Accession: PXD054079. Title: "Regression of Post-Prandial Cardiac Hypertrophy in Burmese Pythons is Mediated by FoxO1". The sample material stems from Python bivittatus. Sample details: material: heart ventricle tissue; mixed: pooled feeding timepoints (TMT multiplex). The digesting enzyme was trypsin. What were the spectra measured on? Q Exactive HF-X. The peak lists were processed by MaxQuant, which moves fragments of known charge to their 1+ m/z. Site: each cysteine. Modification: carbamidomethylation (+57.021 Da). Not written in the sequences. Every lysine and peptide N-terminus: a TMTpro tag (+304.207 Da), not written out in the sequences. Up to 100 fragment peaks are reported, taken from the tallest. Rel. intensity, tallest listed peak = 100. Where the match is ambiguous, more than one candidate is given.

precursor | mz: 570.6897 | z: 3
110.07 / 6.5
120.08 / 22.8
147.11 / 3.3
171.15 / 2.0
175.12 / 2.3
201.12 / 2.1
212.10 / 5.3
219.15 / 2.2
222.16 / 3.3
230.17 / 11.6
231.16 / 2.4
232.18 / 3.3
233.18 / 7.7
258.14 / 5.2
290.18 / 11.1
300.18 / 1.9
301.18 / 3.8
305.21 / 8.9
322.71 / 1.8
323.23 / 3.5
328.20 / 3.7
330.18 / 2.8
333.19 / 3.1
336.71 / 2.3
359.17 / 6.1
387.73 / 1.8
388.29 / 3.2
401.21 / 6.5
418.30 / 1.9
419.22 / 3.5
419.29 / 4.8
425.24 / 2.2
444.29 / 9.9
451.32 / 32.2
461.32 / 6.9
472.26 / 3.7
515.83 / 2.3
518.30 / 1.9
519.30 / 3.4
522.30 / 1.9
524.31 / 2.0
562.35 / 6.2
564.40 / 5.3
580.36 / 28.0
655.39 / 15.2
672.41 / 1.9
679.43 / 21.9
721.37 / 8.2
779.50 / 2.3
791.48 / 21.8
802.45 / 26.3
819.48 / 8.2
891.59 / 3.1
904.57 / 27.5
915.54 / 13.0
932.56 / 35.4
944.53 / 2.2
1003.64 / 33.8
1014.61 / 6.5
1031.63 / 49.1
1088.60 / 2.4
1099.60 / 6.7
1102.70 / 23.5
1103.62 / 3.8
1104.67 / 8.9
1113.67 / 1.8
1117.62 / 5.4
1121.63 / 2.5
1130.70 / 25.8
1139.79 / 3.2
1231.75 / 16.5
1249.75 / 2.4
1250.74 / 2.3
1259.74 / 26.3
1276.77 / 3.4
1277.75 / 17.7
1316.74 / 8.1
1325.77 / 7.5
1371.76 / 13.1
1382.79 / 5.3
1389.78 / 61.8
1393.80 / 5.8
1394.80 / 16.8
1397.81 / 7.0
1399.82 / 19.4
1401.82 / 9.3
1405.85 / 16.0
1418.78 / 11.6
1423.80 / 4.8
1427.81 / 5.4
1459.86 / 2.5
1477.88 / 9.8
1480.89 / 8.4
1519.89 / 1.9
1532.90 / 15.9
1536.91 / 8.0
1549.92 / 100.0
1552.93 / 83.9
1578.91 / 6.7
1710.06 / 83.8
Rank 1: RPNFLVVEK (prob. 99%)
Modified residues: only the fixed ones; Molecular formula: C67[13C]14H134N16[15N]4O19; Error: -0.7 ppm; Intensity explained: 47%; Cleavages seen: 7 of 8; From protein: V-type proton ATPase subunit F (ATP6V1F, A0A9F2R5W4); Residues: 33-41; Organism: Python bivittatus; Precursor neutral mass: 1709.047 Da
Explained peaks:
120.08 → immonium F
231.16 → b1^2
305.21 → whole tag
328.20 → b3-17^2
336.71 → b3^2
359.17 → internal-PNF
451.32 → y1
461.32 → b1
472.26 → internal-PNFL
562.35 → y2-18
580.36 → y2
655.39 → b3-17
672.41 → b3
679.43 → y3
791.48 → a4
802.45 → b4-17
819.48 → b4
891.59 → y5
904.57 → a5
915.54 → b5-17
932.56 → b5
1003.64 → a6
1014.61 → b6-17
1031.63 → b6
1102.70 → a7
1113.67 → b7-17
1130.70 → b7
1231.75 → y8-18
1249.75 → y8
1259.74 → b8
1710.06 → prec